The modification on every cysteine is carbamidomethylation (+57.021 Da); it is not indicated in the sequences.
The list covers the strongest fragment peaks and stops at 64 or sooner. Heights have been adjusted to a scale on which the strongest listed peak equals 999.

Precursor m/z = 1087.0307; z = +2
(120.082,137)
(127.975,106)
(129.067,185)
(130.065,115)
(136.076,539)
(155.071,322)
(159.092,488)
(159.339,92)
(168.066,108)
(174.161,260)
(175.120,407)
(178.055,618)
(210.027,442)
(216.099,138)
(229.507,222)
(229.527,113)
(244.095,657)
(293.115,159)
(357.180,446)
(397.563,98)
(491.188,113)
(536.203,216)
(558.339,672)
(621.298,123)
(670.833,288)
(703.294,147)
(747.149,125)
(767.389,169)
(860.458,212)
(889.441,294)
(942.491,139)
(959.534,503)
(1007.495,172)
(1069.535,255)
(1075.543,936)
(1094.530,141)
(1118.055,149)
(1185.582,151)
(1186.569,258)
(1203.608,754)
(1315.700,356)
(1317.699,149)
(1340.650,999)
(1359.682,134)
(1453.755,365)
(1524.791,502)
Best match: YENELALHQSVESDVNGLR, 0.99
PTMs: none | Theoretical neutral mass: 2172.0447 Da | Error: +1.0 ppm | Share of listed intensity explained: 57% | Measured neutral mass: 2172.047 Da
Assignments:
175.120 → y1+ +R
558.339 → y5+
889.441 → y8+ +ESD
1075.543 → y10+ +SV
1203.608 → y11+ +Q
1340.650 → y12+ +H
670.833 → y12++
1453.755 → y13+ +L
1524.791 → y14+ +A
293.115 → b2+ +YE
536.203 → b4+ +NE
1185.582 → y11-H2O+
1186.569 → y11-NH3+
703.294 → b6-NH3+
216.099 → QS internal
244.095 → EN internal
357.180 → NEL internal
136.076 → Y immonium

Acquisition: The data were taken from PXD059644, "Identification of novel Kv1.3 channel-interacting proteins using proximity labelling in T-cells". Material from Homo sapiens was analysed. Recorded for this sample: strain: Jurkat clone E6-1; material: cells; medium: RPMI-1640 with 10% FBS. Digest: trypsin. The mass spectrometer used for acquisition was Q Exactive. The software merged each recognised isotope cluster into one peak at charge 1.